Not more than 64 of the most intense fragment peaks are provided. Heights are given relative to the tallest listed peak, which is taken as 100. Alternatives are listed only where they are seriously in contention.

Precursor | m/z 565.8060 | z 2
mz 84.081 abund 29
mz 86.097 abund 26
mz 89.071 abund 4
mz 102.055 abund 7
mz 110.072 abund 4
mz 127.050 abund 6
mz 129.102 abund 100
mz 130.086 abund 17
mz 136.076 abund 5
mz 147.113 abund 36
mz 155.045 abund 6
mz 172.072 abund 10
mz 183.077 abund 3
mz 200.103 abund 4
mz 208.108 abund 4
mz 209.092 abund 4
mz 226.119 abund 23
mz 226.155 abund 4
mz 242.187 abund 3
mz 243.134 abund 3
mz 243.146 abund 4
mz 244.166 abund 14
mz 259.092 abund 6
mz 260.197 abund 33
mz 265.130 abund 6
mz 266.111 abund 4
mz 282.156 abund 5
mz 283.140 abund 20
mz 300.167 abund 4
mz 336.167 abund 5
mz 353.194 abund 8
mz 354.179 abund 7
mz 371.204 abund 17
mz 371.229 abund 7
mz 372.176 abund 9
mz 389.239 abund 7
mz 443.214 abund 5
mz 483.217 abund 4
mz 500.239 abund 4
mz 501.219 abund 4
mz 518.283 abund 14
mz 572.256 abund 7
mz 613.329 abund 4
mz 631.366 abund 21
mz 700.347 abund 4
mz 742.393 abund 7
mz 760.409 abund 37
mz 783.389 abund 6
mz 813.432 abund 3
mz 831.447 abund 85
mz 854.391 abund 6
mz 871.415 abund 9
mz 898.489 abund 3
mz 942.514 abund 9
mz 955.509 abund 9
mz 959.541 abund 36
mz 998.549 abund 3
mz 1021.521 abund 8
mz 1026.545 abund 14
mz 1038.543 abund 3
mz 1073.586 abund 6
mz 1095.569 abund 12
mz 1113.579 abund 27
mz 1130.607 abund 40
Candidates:
1. GNKAEIEELK: 99%
Mods: none
Formula: C48H83N13O18
Theoretical neutral mass: 1129.5979 Da
Share of listed intensity explained: 77%
Backbone bonds with an ion: 9 of 9
From protein: Putative membrane protein (NVIE_013870, A0A060HPZ7)
Protein's organism: Nitrososphaera viennensis
Order not shown by the fragments: none
Ions assigned:
84.081,K-NH3 immonium
86.097,L/I immonium
102.055,E immonium
129.102,y1-H2O
130.086,y1-NH3
147.113,y1
155.045,b2-NH3
172.072,b2
242.187,y2-H2O
243.134,internal EI
243.146,internal NK
259.092,internal EE
260.197,y2
282.156,b3-H2O
283.140,b3-NH3
300.167,b3
353.194,b4-H2O
354.179,b4-NH3
371.204,b4
371.229,y3-H2O
372.176,internal EIE
389.239,y3
443.214,internal AEIE
483.217,b5-NH3
501.219,internal EIEE
518.283,y4
613.329,b6
631.366,y5
742.393,y6-H2O
760.409,y6
813.432,y7-H2O
831.447,y7
854.391,b8-NH3
871.415,b8
942.514,y8-NH3
959.541,y8
1073.586,y9
1130.607,p

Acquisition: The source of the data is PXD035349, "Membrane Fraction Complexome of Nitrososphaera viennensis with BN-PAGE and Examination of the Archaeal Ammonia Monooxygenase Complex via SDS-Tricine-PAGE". Sample source (organism): Nitrososphaera viennensis EN76. The sample: strain: EN76; material: membrane fraction; medium: freshwater medium with ammonium chloride and pyruvate; setting: continuous bioreactor culture; extract: n-dodecyl-beta-D-maltoside solubilised membrane proteins, gel bands. Digestion enzyme: trypsin. MS instrument: Q Exactive HF. Charge deconvolution was applied to those fragments whose charge was readable.